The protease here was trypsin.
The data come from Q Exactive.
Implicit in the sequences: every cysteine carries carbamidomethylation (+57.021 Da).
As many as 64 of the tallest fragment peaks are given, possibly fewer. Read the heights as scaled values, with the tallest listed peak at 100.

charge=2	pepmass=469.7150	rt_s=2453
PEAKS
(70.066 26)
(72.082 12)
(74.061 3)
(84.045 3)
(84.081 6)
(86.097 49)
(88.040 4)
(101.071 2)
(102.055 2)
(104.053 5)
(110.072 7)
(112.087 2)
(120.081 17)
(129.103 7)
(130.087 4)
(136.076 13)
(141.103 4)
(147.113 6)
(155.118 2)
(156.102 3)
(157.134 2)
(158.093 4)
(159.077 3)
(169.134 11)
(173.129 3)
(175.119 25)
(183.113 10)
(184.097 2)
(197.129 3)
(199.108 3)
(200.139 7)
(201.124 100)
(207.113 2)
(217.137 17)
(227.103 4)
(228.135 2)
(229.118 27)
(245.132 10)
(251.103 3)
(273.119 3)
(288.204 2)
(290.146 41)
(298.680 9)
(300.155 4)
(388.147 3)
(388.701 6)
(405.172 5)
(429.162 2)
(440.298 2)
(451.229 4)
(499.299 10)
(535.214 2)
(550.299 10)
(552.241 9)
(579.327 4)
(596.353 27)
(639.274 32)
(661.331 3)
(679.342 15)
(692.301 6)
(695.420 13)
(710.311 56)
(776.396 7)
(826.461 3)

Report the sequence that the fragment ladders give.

Since the precursor at m/z 469.7150 has charge 2+, its neutral mass is 937.415 Da.

y ions in order from the C-terminus, measured from water plus a proton (19.018):
y1 175.119: +156.101 = R
y2 290.146: +115.027 = D
y3 405.172: +115.026 = D
y4 552.241: +147.069 = F
y5 639.274: +87.033 = S
y6 710.311: +71.037 = A
Whole peptide (MH+) minus the last y ion: 228.11 = possibly D + L/I, or E + V, or M + P (order not shown)

b ladder (N-terminus first), start = proton (1.007):
b2 229.118: +228.111 = possibly D + L/I, or E + V, or M + P (order not shown)
b3 300.155: +71.037 = A

Sequence with mass gaps: (228.111 Da)ASFDDR.

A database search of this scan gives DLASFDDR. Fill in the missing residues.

DL weighs 228.111, for the gap of 228.111.
Calculated mass 937.414 Da; observed 937.415 Da.

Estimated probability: 99%
Fragment matches: immonium L/I = 86.097, a1 = 88.040, immonium R-NH3 = 112.087, immonium F = 120.081, y1-NH3 = 158.093, internal AS = 159.077, y1 = 175.119, a2 = 201.124, b2 = 229.118, y2-NH3 = 273.119, y2 = 290.146, b3 = 300.155, y3-NH3 = 388.147, y3 = 405.172, y4-NH3 = 535.214, y4 = 552.241, y5 = 639.274, y6-H2O = 692.301, y6 = 710.311
Probable co-eluting peptide: IMVPPNIR/2 at m/z 470.28, with b2 = 245.132, y2 = 288.204, y4 = 499.299, y5 = 596.353, y6 = 695.420, y7 = 826.461